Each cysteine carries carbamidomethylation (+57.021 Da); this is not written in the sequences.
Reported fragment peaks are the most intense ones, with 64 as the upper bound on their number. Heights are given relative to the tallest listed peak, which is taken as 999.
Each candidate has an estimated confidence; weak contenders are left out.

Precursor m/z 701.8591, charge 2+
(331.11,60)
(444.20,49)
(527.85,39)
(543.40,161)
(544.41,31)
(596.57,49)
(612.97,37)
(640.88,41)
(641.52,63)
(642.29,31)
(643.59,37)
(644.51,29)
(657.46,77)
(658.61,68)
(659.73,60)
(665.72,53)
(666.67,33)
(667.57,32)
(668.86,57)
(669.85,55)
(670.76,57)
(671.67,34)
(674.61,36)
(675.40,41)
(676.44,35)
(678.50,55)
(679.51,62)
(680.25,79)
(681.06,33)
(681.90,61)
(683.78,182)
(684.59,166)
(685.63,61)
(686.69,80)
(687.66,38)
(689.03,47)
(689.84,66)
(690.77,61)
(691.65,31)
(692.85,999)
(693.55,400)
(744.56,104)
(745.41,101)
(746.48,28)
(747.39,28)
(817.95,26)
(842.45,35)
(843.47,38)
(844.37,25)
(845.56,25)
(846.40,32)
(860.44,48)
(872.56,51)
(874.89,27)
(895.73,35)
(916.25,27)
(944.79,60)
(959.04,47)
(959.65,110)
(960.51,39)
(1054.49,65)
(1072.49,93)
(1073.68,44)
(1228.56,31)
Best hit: ADGSLM[Oxidation]DPRVGIR
Posterior probability: 90%
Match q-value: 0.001
Organism: Mus musculus
Precursor neutral mass: 1401.704 Da
Ion assignments: 959.65 = y8+; 1072.49 = y9+; 331.11 = b4+; 1228.56 = b12+; 692.85 = p-H2O++; 960.51 = y8+ iso1; 1073.68 = y9+ iso1

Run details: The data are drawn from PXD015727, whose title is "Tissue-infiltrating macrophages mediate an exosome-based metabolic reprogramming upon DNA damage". Source species: Mus musculus. Sample details: run type: fraction series; material: bone marrow-derived macrophage conditioned medium; medium: serum-free medium; time: 24 hours culture; extract: SDS-PAGE gel slices, in-gel trypsin digest. Proteolysis: trypsin. Spectrometer: LTQ Orbitrap. Fragments were measured at unit resolution, so match them within 0.5 m/z.